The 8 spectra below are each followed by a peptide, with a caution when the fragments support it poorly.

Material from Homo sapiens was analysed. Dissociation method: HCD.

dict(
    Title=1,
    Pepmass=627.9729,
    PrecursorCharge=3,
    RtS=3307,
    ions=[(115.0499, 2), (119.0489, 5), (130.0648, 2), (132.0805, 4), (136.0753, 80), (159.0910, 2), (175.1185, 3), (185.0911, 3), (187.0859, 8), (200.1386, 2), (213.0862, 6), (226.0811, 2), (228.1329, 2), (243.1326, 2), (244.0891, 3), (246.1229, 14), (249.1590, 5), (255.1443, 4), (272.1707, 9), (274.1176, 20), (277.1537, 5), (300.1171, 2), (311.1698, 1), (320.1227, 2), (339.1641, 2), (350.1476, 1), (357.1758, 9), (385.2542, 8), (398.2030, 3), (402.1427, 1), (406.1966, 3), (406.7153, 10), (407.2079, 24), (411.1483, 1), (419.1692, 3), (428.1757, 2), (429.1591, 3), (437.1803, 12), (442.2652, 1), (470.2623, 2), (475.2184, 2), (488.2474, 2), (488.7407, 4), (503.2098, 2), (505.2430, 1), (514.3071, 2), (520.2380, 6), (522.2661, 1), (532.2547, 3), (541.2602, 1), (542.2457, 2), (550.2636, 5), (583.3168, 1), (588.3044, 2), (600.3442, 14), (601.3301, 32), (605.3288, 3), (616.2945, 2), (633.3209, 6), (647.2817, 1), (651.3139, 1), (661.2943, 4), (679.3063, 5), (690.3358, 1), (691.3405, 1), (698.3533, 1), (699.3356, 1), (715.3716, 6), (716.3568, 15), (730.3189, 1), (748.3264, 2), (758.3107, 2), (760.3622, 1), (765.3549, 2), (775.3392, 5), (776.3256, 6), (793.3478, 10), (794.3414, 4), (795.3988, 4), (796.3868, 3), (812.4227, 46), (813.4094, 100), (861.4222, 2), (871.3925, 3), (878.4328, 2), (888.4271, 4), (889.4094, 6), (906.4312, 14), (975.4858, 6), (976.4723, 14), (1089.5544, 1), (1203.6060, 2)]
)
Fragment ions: 175.1185 -> y1 +R, 272.1707 -> y2 +P, 385.2542 -> y3 +I, 601.3301 -> y5 +SQ(+0.98), 716.3568 -> y6 +D, 813.4094 -> y7 +P, 407.2079 -> y7 2+, 976.4723 -> y8 +Y, 488.7407 -> y8 2+, 1089.5544 -> y9 +I, 1203.6060 -> y10 +N, 274.1176 -> b2 +SW, 437.1803 -> b3 +Y, 550.2636 -> b4 +L, 679.3063 -> b5 +E, 793.3478 -> b6 +N, 906.4312 -> b7 +I, 255.1443 -> y2-NH3, 583.3168 -> y5-H2O, 699.3356 -> y6-NH3, 795.3988 -> y7-H2O, 796.3868 -> y7-NH3, 398.2030 -> y7-H2O 2+, 419.1692 -> b3-H2O, 532.2547 -> b4-H2O, 661.2943 -> b5-H2O, 775.3392 -> b6-H2O, 776.3256 -> b6-NH3, 888.4271 -> b7-H2O, 889.4094 -> b7-NH3, 246.1229 -> a2, 522.2661 -> a4, 651.3139 -> a5, 765.3549 -> a6, 878.4328 -> a7, 185.0911 -> PD-CO internal, 200.1386 -> NI-CO internal, 213.0862 -> PD internal, 228.1329 -> NI internal, 243.1326 -> LE internal, 249.1590 -> YL-CO internal, 277.1537 -> YL internal, 300.1171 -> PDS internal, 339.1641 -> LEN-H2O internal, 350.1476 -> WY internal, 357.1758 -> LEN internal, 406.1966 -> YLE internal, 429.1591 -> PDSQ(+0.98) internal, 470.2623 -> LENI internal, 488.2474 -> NIYP internal, 520.2380 -> YLEN internal, 542.2457 -> PDSQ(+0.98)I internal, 136.0753 -> imm(Y), 159.0910 -> imm(W)
Possible sequences:
  SWYLENIYPDSQ(+0.98)IPR, 0.99
Molecular formula: C87H124N20O27 | Theoretical neutral mass: 1880.8945 Da | Matched intensity: 76%

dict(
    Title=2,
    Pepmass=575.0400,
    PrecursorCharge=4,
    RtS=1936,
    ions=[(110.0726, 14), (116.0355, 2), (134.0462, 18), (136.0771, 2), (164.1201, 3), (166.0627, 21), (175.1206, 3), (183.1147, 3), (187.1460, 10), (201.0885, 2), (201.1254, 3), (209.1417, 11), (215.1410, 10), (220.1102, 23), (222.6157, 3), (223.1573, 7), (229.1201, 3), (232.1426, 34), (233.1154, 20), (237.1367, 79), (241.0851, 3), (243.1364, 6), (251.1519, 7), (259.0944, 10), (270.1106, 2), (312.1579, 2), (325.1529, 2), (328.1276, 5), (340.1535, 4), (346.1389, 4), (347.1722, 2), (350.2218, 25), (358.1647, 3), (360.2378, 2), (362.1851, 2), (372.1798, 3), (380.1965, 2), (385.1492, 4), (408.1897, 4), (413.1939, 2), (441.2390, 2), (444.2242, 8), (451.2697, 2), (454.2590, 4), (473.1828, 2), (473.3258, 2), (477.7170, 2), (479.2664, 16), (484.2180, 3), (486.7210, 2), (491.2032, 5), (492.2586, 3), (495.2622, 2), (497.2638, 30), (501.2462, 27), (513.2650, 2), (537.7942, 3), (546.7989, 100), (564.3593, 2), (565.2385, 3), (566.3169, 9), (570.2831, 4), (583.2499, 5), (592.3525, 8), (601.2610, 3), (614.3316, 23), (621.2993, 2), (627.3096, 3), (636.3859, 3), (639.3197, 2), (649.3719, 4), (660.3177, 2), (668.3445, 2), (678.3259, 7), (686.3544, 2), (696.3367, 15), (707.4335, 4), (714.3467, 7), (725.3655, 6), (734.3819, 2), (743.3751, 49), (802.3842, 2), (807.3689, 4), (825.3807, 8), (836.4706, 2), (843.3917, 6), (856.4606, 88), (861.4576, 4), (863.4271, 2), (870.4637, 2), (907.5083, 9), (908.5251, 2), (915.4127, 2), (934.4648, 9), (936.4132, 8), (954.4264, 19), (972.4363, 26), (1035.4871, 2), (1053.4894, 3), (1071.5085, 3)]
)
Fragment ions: 175.1206 -> y1 +R, 232.1426 -> y2 +G, 347.1722 -> y3 +D, 444.2242 -> y4 +P, 222.6157 -> y4 2+, 501.2462 -> y5 +G, 614.3316 -> y6 +I, 743.3751 -> y7 +E, 856.4606 -> y8 +I, 497.2638 -> y9 2+ +H, 546.7989 -> y10 2+ +V, 484.2180 -> y5-NH3, 725.3655 -> y7-H2O, 537.7942 -> y10-H2O 2+, 209.1417 -> VH-CO internal, 215.1410 -> IE-CO internal, 223.1573 -> HI-CO internal, 237.1367 -> VH internal, 243.1364 -> IE internal, 251.1519 -> HI internal, 270.1106 -> GPD internal, 350.2218 -> VHI internal, 362.1851 -> HIE-H2O internal, 380.1965 -> HIE internal, 479.2664 -> VHIE internal, 110.0726 -> imm(H)
Possible sequences:
  N(+0.98)FFSPLNPMRVHIEIGPDGR, 0.50
  NFFSPLN(+0.98)PMRVHIEIGPDGR, 0.30
  NFFSPLNPMRVHIEIGPDGR selected as M+1, 0.10

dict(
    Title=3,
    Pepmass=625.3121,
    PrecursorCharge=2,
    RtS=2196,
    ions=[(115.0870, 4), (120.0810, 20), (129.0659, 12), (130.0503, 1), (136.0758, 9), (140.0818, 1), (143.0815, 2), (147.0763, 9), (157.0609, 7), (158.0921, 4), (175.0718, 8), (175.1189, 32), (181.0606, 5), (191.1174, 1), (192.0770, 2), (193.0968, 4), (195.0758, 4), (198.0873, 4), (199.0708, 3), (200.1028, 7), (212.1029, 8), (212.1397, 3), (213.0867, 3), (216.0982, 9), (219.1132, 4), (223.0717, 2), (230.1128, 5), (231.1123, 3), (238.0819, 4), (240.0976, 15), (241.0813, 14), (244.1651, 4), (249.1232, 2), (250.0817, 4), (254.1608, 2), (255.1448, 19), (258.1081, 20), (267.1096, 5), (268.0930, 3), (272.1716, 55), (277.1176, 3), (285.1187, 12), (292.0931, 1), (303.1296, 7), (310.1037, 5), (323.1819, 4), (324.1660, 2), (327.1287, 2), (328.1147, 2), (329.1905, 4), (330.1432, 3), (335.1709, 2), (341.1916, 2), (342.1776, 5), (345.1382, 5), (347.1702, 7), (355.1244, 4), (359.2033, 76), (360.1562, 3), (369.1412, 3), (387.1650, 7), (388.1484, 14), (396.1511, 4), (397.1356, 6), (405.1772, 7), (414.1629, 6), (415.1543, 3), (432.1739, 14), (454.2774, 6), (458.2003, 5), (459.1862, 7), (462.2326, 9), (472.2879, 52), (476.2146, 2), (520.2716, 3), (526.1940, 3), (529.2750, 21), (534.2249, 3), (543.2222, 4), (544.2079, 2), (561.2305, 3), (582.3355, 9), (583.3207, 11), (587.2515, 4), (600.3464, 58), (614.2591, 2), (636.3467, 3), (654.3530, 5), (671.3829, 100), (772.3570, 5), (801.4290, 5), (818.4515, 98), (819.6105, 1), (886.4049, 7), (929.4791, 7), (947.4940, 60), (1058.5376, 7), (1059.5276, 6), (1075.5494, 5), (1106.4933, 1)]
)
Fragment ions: 175.1189 -> y1 +R, 272.1716 -> y2 +P, 359.2033 -> y3 +S, 472.2879 -> y4 +L, 600.3464 -> y5 +Q, 671.3829 -> y6 +A, 818.4515 -> y7 +F, 947.4940 -> y8 +E, 1075.5494 -> y9 +Q, 175.0718 -> b2 +SS, 303.1296 -> b3 +Q, 432.1739 -> b4 +E, 158.0921 -> y1-NH3, 254.1608 -> y2-H2O, 255.1448 -> y2-NH3, 341.1916 -> y3-H2O, 342.1776 -> y3-NH3, 454.2774 -> y4-H2O, 582.3355 -> y5-H2O, 583.3207 -> y5-NH3, 654.3530 -> y6-NH3, 801.4290 -> y7-NH3, 929.4791 -> y8-H2O, 529.2750 -> y9-H2O 2+, 157.0609 -> b2-H2O, 285.1187 -> b3-H2O, 414.1629 -> b4-H2O, 561.2305 -> b5-H2O, 147.0763 -> a2, 191.1174 -> FA-CO internal, 198.0873 -> SQ-H2O internal, 200.1028 -> AQ internal, 216.0982 -> SQ internal, 219.1132 -> FA internal, 230.1128 -> QE-CO internal, 240.0976 -> QE-H2O internal, 249.1232 -> EF-CO internal, 258.1081 -> QE internal, 277.1176 -> EF internal, 327.1287 -> SQE-H2O internal, 345.1382 -> SQE internal, 347.1702 -> FAQ internal, 387.1650 -> QEF-H2O internal, 405.1772 -> QEF internal, 476.2146 -> QEFA internal, 120.0810 -> imm(F)
Possible sequences:
  SSQEFAQLSPR, 0.99
Molecular formula: C53H84N16O19 | Theoretical neutral mass: 1248.6099 Da | Matched intensity: 78%

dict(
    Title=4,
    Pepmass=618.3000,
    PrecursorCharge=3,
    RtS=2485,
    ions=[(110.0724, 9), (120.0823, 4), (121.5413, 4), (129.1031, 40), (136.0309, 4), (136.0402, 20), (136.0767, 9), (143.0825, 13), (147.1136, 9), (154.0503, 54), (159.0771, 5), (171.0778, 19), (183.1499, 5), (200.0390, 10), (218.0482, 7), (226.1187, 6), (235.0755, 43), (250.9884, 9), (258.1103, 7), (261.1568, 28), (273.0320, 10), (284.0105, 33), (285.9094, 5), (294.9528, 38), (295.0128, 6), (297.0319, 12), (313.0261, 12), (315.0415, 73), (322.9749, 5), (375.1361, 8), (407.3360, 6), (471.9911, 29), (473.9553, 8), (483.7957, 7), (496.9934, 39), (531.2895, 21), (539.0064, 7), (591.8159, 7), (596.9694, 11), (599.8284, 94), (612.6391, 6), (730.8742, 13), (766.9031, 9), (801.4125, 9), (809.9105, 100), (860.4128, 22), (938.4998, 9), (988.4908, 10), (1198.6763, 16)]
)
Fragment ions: 147.1136 -> y1 +K, 261.1568 -> y2 +N, 860.4128 -> y7, 599.8284 -> y10 2+ +PLK, 730.8742 -> y12 2+ +FD, 809.9105 -> y14 2+ +SA, 235.0755 -> b2 +SM(+15.99), 129.1031 -> y1-H2O, 171.0778 -> b2-CH4SO, 258.1103 -> b3-CH4SO, 375.1361 -> b4-H2O, 596.9694 -> precursor-CH4SO 3+, 120.0823 -> imm(F)
Possible sequences:
  SM(+15.99)SAFDPLKNQDEINK, 0.90
Molecular formula: C78H125N21O29S | Theoretical neutral mass: 1851.8673 Da | Matched intensity: 43%

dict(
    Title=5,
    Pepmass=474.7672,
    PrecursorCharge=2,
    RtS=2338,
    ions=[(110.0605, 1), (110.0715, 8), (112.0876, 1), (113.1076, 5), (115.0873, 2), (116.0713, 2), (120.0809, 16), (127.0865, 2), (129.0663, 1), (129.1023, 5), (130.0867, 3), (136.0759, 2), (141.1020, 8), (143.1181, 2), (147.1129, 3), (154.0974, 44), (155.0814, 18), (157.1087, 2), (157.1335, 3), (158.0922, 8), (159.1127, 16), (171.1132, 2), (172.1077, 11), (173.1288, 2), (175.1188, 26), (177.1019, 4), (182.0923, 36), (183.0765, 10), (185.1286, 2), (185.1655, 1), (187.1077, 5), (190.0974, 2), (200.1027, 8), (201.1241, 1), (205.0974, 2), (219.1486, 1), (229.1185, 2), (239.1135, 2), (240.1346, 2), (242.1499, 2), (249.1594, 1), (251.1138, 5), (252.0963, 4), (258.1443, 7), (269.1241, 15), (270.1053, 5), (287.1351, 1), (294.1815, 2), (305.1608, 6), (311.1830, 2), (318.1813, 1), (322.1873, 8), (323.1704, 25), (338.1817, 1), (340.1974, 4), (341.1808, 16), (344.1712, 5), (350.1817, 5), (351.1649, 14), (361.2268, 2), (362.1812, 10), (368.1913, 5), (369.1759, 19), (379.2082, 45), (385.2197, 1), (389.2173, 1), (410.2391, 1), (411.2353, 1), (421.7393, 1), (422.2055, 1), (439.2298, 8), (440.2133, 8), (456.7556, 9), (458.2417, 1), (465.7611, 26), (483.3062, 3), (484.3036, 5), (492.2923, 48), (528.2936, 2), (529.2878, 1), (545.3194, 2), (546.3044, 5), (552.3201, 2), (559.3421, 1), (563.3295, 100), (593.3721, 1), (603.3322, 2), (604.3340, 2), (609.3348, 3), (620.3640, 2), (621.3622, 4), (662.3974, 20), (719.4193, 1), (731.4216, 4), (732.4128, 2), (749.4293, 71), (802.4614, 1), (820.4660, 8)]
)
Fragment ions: 175.1188 -> y1 +R, 322.1873 -> y2 +F, 379.2082 -> y3 +G, 492.2923 -> y4 +L, 563.3295 -> y5 +A, 662.3974 -> y6 +V, 749.4293 -> y7 +S, 820.4660 -> y8 +A, 200.1027 -> b2 +QA, 287.1351 -> b3 +S, 157.1087 -> y1-H2O, 158.0922 -> y1-NH3, 305.1608 -> y2-NH3, 362.1812 -> y3-NH3, 546.3044 -> y5-NH3, 731.4216 -> y7-H2O, 802.4614 -> y8-H2O, 182.0923 -> b2-H2O, 183.0765 -> b2-NH3, 269.1241 -> b3-H2O, 270.1053 -> b3-NH3, 368.1913 -> b4-H2O, 369.1759 -> b4-NH3, 439.2298 -> b5-H2O, 440.2133 -> b5-NH3, 609.3348 -> b7-H2O, 172.1077 -> a2, 465.7611 -> precursor-H2O 2+, 143.1181 -> VA-CO internal, 157.1335 -> AL-CO internal, 159.1127 -> SV-CO internal, 171.1132 -> VA internal, 177.1019 -> GF-CO internal, 185.1286 -> AL internal, 187.1077 -> SV internal, 205.0974 -> GF internal, 240.1346 -> ASV-H2O internal, 242.1499 -> ALG internal, 258.1443 -> ASV internal, 318.1813 -> LGF internal, 389.2173 -> ALGF internal, 112.0876 -> imm(R-NH3), 120.0809 -> imm(F)
Possible sequences:
  QASVALGFR, 0.99
Molecular formula: C42H69N13O12 | Theoretical neutral mass: 947.5189 Da | Matched intensity: 70%

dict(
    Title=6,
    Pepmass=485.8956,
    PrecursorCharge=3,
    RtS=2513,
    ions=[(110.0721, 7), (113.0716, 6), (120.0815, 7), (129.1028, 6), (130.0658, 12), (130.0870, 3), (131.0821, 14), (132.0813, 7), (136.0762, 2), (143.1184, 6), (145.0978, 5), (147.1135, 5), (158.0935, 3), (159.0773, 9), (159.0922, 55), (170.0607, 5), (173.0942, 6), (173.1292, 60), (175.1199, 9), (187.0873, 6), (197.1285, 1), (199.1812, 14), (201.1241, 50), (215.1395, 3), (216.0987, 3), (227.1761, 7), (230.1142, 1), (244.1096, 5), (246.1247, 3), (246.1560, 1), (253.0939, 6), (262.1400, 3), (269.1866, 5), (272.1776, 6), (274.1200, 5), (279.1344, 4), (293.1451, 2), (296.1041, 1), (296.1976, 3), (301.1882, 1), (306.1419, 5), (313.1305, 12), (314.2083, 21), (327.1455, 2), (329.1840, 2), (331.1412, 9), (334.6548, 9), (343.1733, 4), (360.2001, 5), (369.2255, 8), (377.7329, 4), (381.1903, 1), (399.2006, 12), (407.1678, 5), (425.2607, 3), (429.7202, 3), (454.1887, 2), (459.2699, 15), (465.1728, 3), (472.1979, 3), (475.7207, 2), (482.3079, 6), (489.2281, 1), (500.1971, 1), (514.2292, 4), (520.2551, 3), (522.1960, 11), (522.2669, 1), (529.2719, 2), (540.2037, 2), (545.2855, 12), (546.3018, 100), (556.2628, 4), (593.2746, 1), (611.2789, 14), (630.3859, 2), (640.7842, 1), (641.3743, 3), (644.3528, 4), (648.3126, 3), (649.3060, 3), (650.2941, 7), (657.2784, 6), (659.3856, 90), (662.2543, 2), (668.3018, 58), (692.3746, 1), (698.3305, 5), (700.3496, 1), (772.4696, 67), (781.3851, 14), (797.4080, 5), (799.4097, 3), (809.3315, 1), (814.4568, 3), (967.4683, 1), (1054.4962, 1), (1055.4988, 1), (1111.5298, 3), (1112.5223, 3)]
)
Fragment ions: 147.1135 -> y1 +K, 262.1400 -> y2 +D, 399.2006 -> y3 +H, 514.2292 -> y4 +D, 611.2789 -> y5 +P, 306.1419 -> y5 2+, 668.3018 -> y6 +G, 334.6548 -> y6 2+, 781.3851 -> y7 +I, 967.4683 -> y8 +W, 1054.4962 -> y9 +S, 1111.5298 -> y10 +G, 556.2628 -> y10 2+, 649.3060 -> y11 2+ +W, 159.0773 -> b2 +GT, 129.1028 -> y1-H2O, 130.0870 -> y1-NH3, 381.1903 -> y3-H2O, 593.2746 -> y5-H2O, 650.2941 -> y6-H2O, 475.7207 -> y8-NH3 2+, 640.7842 -> y11-NH3 2+, 327.1455 -> b3-H2O, 657.2784 -> b6-H2O, 131.0821 -> a2, 313.1305 -> WGS-H2O internal, 331.1412 -> WGS internal, 407.1678 -> GPDH internal, 465.1728 -> PDHD internal, 110.0721 -> imm(H), 159.0922 -> imm(W), 1055.4988 -> y9 isotope
Possible sequences:
  GTWGSWIGPDHDK, 0.99
Molecular formula: C66H90N18O20 | Theoretical neutral mass: 1454.6579 Da | Matched intensity: 30%

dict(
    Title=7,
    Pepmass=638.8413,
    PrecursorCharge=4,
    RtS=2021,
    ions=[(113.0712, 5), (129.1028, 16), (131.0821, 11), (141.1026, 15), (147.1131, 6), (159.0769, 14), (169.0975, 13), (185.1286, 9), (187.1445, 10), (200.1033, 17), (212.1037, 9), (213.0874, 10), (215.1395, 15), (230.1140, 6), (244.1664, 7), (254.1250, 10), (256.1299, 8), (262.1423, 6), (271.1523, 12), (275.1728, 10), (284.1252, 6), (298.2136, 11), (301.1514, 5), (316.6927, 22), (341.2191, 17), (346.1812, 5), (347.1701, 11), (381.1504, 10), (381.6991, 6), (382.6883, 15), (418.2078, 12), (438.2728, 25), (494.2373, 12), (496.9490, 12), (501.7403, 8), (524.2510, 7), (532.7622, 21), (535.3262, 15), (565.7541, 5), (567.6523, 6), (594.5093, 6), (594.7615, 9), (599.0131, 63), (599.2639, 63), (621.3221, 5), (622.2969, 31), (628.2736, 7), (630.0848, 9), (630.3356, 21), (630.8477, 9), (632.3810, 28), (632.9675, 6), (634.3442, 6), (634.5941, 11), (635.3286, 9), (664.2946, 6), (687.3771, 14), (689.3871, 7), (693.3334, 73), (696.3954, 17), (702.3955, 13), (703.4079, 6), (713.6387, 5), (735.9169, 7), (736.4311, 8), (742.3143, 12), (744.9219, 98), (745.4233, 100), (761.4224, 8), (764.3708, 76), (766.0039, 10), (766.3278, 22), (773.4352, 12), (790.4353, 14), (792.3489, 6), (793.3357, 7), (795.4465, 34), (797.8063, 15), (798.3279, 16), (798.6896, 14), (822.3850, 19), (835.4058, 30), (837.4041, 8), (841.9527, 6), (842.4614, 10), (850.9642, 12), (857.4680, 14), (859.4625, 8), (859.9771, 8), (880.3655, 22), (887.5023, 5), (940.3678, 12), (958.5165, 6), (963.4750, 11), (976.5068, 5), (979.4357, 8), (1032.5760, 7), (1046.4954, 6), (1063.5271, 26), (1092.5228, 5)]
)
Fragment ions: 147.1131 -> y1 +K, 244.1664 -> y2 +P, 341.2191 -> y3 +P, 438.2728 -> y4 +P, 535.3262 -> y5 +P, 632.3810 -> y6 +P, 316.6927 -> y6 2+, 887.5023 -> y9 +PSA, 696.3954 -> y14 2+, 744.9219 -> y15 2+ +P, 496.9490 -> y15 3+, 795.4465 -> y16 2+ +T, 381.1504 -> b4, 494.2373 -> b5 +L, 622.2969 -> b6 +Q, 693.3334 -> b7 +A, 347.1701 -> b7 2+, 764.3708 -> b8 +A, 382.6883 -> b8 2+, 835.4058 -> b9 +A, 418.2078 -> b9 2+, 963.4750 -> b10 +Q, 532.7622 -> b11 2+ +T, 129.1028 -> y1-H2O, 735.9169 -> y15-H2O 2+, 850.9642 -> y17-NH3 2+, 1046.4954 -> b11-H2O, 524.2510 -> b11-NH3 2+, 634.3442 -> precursor-H2O 4+, 131.0821 -> SA-CO internal, 141.1026 -> AP-CO internal, 159.0769 -> SA internal, 169.0975 -> AP internal, 200.1033 -> QA internal, 212.1037 -> QT-H2O internal, 230.1140 -> QT internal, 256.1299 -> PSA internal, 301.1514 -> AQT internal, 634.5941 -> precursor-H2O 4+ isotope, 745.4233 -> y15 2+ isotope
Possible sequences:
  (+42.01)-GGSHLQAAAQTPPRPGPPSAPPPPPK, 0.99
Molecular formula: C114H178N34O33 | Theoretical neutral mass: 2551.3296 Da | Matched intensity: 55%

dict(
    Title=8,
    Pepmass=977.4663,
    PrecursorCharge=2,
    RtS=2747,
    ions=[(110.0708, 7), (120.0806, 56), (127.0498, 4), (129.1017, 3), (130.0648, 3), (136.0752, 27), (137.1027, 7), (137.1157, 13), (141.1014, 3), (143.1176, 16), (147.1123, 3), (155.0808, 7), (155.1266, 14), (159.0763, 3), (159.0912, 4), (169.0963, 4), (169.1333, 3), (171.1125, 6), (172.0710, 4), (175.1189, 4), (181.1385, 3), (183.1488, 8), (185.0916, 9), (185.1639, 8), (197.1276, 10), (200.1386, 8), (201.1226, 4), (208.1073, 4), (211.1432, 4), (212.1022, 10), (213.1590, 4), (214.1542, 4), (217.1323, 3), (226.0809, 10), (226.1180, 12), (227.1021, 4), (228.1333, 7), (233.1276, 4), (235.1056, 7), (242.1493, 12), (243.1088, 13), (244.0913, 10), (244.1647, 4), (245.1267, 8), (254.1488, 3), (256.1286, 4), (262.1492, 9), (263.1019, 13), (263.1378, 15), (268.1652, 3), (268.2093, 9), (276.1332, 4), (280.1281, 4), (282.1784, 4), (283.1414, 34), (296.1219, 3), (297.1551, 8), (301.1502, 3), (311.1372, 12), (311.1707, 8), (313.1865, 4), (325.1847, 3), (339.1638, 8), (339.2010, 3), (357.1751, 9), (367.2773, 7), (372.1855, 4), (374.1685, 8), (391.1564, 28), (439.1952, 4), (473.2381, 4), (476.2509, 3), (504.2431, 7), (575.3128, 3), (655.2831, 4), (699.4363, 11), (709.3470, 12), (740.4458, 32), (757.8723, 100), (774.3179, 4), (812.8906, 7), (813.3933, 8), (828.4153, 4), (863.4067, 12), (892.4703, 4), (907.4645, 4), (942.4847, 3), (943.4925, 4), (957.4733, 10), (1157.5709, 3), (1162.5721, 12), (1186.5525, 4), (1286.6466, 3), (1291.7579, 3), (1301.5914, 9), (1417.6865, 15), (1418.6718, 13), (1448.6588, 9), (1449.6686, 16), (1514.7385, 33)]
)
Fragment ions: 175.1189 -> y1 +R, 262.1492 -> y2 +S, 575.3128 -> y5 +ALE, 863.4067 -> y7 +QC(+57.02), 1162.5721 -> y9 +WI, 1417.6865 -> y12 +PGT, 709.3470 -> y12 2+, 1514.7385 -> y13 +P, 757.8723 -> y13 2+, 311.1372 -> b2 +YF, 439.1952 -> b3 +Q, 1449.6686 -> b12, 245.1267 -> y2-NH3, 374.1685 -> y3-NH3, 812.8906 -> y14-H2O 2+, 813.3933 -> y14-NH3 2+, 283.1414 -> a2, 155.0808 -> PG internal, 159.0763 -> GT internal, 214.1542 -> IQ-CO internal, 226.1180 -> QP internal, 242.1493 -> IQ internal, 256.1286 -> PGT internal, 276.1332 -> FQ internal, 120.0806 -> imm(F), 136.0752 -> imm(Y), 159.0912 -> imm(W)
Possible sequences:
  YFQPPGTWIQC(+57.02)ALESR selected as M+1, 0.85
Molecular formula: C89H129N23O25S | Theoretical neutral mass: 1951.9251 Da | Matched intensity: 46%